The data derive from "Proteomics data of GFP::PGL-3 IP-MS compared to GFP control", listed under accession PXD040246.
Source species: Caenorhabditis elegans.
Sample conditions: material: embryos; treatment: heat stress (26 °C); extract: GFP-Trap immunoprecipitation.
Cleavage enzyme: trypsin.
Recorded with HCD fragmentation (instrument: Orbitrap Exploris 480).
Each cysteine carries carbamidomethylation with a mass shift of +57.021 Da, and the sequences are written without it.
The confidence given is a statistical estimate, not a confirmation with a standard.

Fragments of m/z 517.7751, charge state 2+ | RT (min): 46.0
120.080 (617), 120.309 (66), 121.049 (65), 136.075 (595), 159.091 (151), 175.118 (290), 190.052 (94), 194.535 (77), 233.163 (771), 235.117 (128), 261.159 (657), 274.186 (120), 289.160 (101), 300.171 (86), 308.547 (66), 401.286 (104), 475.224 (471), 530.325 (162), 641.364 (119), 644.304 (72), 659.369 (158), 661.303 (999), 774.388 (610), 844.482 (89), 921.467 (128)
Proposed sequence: LFIWGENR
Confidence in the match: 0.99
Alternatives: none in contention
PTMs: none
Molecular formula: C49H71N13O12
Protein: Williams-Beuren syndrome chromosomal region 16 protein (CELE_W09G3.7, G5EEZ1)
Precursor neutral mass: 1033.536 Da
Residues the ladder does not order: L1-F2, G5-E6
What each peak is: 120.080 = imm(F); 159.091 = imm(W); 175.118 = y1; 233.163 = a2; 261.159 = b2; 289.160 = y2; 300.171 = internal IW; 475.224 = y4; 661.303 = y5; 774.388 = y6